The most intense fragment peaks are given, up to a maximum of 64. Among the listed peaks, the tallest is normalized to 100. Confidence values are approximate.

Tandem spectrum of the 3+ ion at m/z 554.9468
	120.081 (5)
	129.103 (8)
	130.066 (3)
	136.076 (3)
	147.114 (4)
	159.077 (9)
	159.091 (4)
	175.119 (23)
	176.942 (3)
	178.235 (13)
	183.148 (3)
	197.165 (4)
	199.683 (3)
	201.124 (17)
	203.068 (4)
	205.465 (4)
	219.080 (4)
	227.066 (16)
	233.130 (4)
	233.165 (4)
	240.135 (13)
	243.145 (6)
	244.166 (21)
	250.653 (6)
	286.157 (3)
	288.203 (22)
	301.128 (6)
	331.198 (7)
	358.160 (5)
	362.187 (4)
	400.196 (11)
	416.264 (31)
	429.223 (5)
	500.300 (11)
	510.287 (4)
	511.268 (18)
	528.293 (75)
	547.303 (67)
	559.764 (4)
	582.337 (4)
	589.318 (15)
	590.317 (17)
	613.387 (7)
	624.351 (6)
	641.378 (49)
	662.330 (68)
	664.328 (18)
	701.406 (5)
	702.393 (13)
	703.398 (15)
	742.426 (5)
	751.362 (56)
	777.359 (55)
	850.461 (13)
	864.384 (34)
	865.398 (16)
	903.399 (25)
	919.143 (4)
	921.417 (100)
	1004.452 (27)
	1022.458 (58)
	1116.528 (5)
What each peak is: y(1) (175.119), y(2) (288.203), y(3) (416.264), y(4) (547.303), y(5) (662.330), y(6) (777.359), y(7) (864.384), y(8) (921.417), y(9) (1022.458), b(2) (243.145), b(3) (429.223), b(4) (528.293), b(5) (641.378), b(6) (742.426), b(10) (1116.528), y(8)-18 (903.399), y(9)-18 (1004.452), y(10)-17^2 (559.764), b(4)-18 (510.287), b(4)-17 (511.268), b(5)-17 (624.351), a(4) (500.300), a(5) (613.387), int TG (159.077), int SD (203.068), int WV (286.157), int NW (301.128), int NWV (400.196), immonium W (159.091)
Candidate: KNWVITGSDDMQIR
Confidence: almost certain
Alternative assignments: none in contention
Elemental formula: C71H115N21O23S
Precursor mass error: -0.6 ppm
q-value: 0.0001
Observed mass: 1661.819 Da

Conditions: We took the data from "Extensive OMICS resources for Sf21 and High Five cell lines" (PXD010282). Organisms in this study: Spodoptera frugiperda and Trichoplusia ni. Conditions of this sample: strain: High Five; material: cells; extract: tryptic peptides, high pH reversed-phase prefractionated; method: MaxQuant Andromeda peak list, HCD FTMS. For digestion, trypsin was used. Charge deconvolution was applied to those fragments whose charge was readable.